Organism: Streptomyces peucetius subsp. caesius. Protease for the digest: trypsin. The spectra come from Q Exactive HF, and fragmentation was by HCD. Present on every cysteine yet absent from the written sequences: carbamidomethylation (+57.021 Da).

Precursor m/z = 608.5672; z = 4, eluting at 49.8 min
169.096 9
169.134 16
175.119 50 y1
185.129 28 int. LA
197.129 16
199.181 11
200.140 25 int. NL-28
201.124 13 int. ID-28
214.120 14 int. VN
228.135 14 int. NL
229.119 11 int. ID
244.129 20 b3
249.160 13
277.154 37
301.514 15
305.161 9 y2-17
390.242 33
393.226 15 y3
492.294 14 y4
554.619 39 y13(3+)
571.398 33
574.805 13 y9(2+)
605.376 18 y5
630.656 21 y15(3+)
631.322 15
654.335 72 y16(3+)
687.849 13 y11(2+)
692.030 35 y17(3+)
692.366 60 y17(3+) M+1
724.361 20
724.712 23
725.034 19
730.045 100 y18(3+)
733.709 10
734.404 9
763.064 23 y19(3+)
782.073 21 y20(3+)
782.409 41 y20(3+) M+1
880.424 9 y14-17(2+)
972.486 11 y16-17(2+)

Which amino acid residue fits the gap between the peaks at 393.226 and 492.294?
The step is 99.068; valine (V) has residue mass 99.068 and matches it.

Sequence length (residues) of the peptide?
21 residues long.

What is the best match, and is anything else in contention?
{"SGVNLAIDRMPEREEEIVAFR": "99%"}

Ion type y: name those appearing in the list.
y1, y3, y4, y5, y9, y11, y13, y15, y16, y17, y18, y19 and y20.

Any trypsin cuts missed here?
The enzyme failed to cut after R9 and R13, giving a count of 2.

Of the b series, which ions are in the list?
b3.

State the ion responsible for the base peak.
It is y18(3+) at m/z 730.045: the last 18 residues (NLAIDRMPEREEEIVAFR), charge 3+.